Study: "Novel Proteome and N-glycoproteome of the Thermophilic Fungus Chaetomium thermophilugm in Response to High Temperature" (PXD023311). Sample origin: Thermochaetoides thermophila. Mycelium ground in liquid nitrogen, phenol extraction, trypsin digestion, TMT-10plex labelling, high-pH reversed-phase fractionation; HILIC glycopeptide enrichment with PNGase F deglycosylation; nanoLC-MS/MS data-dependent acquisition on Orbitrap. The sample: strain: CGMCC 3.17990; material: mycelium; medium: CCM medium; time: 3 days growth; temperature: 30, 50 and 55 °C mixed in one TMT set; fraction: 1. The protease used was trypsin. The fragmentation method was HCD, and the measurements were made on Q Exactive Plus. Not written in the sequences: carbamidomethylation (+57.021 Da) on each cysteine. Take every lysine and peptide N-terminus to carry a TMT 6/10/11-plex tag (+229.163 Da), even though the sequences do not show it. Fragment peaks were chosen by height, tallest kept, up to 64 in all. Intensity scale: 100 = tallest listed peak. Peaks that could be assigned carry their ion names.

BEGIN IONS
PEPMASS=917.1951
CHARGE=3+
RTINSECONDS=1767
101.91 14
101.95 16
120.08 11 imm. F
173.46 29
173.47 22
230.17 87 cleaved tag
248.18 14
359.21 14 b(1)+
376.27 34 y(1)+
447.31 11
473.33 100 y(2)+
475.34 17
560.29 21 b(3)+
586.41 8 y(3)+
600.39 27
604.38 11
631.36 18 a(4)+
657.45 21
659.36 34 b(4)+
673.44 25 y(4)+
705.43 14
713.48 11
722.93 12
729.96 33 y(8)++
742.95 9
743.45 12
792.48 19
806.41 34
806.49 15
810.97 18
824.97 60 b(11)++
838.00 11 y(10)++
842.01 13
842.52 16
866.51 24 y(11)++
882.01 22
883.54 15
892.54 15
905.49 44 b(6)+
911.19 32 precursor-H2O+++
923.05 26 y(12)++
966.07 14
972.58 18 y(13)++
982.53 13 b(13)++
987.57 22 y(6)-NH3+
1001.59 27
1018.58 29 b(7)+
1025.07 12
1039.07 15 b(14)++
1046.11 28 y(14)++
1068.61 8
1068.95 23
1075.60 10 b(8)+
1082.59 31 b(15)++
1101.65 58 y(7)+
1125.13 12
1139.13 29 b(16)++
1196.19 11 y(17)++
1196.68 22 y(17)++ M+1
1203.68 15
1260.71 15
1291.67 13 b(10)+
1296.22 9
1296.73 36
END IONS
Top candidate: ESNVFVIGSEKPW[Dioxidation]ISLPK
Assignment confidence: very likely
Modifications: dioxidation on W13 | Molecular formula: C119[13C]12H208N25[15N]3O35 | Error: -1.3 ppm | Bond coverage: 14 of 17 | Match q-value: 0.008 | Precursor neutral mass: 2748.563 Da | Order not shown by the fragments: S2-N3, S9-E10, P12-W13